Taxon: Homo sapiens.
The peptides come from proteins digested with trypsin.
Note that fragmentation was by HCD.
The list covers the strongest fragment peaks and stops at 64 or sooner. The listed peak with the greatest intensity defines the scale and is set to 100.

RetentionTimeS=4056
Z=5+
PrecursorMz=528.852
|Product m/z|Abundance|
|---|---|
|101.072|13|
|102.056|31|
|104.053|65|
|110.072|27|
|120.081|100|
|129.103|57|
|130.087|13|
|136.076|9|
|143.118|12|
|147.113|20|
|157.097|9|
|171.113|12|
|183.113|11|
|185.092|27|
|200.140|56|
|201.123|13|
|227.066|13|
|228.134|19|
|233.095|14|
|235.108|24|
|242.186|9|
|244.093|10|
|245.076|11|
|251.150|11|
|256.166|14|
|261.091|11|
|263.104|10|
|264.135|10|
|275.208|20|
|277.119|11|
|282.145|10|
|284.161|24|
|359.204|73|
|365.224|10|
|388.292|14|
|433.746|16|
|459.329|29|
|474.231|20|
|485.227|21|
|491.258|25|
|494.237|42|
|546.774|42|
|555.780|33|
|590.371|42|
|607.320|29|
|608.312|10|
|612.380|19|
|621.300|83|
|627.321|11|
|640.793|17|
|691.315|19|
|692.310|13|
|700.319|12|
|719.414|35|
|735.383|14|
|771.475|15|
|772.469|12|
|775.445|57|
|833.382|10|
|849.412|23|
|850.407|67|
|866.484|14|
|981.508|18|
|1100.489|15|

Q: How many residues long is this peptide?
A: 22 residues in total.

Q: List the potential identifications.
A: NLSKEEMHMPTTMEDFEMALKK (99%)

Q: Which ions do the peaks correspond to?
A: Imm-E (102.056), Imm-M (104.053), Imm-H (110.072), Imm-F (120.081), y1-H2O (129.103), y1-NH3 (130.087), y1 (147.113), int. LS-H2O (183.113), a2 (200.140), int. LS (201.123), int. ED-H2O (227.066), b2 (228.134), int. TM (233.095), int. DF-CO (235.108), int. LK (242.186), int. ED (245.076), int. EM (261.091), int. DF (263.104), y2 (275.208), int. FE (277.119), y3 (388.292), y7²⁺ (433.746), y4 (459.329), b8²⁺ (485.227), y8²⁺ (491.258), y9-H2O²⁺ (546.774), y9²⁺ (555.780), y5 (590.371), y10²⁺ (621.300), b11-H2O²⁺ (640.793), b12-H2O²⁺ (691.315), b12²⁺ (700.319), y6 (719.414), y7 (866.484), y8 (981.508), b9 (1100.489)
Further peaks fit a co-eluting peptide: HLQDLQDIFDPSR, charge 3, m/z 528.60; its peaks: b2 (251.150), y3 (359.204), y4 (474.231), b4 (494.237), b5 (607.320), b6 (735.383), y7 (849.412), b7 (850.407)